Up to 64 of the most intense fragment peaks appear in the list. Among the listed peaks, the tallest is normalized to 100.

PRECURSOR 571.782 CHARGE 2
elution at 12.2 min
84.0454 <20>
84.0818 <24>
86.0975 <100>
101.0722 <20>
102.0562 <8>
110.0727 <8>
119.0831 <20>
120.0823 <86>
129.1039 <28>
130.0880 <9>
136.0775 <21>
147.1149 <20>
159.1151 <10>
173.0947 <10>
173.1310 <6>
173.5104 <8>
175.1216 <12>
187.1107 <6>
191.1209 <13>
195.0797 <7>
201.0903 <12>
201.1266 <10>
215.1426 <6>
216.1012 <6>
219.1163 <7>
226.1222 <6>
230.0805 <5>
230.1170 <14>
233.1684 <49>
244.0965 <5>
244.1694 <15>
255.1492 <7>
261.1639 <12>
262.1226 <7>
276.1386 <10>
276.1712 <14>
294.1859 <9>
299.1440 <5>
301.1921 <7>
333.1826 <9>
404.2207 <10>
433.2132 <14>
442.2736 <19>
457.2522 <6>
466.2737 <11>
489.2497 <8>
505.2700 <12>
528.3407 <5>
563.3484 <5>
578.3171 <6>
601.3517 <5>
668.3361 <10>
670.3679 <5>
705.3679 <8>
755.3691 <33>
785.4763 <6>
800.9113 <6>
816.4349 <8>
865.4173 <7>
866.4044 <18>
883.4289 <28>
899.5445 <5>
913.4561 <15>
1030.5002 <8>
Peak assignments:
mz,ion
84.0454,imm Q-NH3
84.0818,imm K-NH3
101.0722,imm Q
120.0823,imm F
129.1039,y1-H2O
130.0880,y1-NH3
136.0775,imm Y
147.1149,y1
230.1170,b2
294.1859,y2
457.2522,y3
670.3679,y5
913.4561,y7
ID: TQDQVNYFK [99%]
Mods: none
Elemental formula: C51H75N13O17
Monoisotopic mass: 1141.5404 Da
Intensity explained: 31%
Cleavages seen: 5 of 8
From protein: UPF0659 protein YMR090W (YMR090W, Q04304)
Location: 38-46
Protein's organism: Saccharomyces cerevisiae
Precursor neutral mass: 1141.549 Da
Order taken from the database: T1-Q2, D3-Q4, V5-N6

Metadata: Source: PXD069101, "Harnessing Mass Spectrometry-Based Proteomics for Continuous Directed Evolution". Biological source: Saccharomyces cerevisiae. Yeast OrthoRep populations carrying the Arabidopsis methionine synthases AtMS1 or AtMS2 were continuously evolved under rising selenomethionine in methionine-free medium. Label-free untargeted proteomics compared evolved with unevolved (starter) populations of each enzyme to assess target enzyme abundance and host methionine metabolic adaptation. Experimental condition: method: nano C18 LC, Orbitrap Fusion DDA, label-free. Protease used: trypsin. Peptide fragmentation: HCD.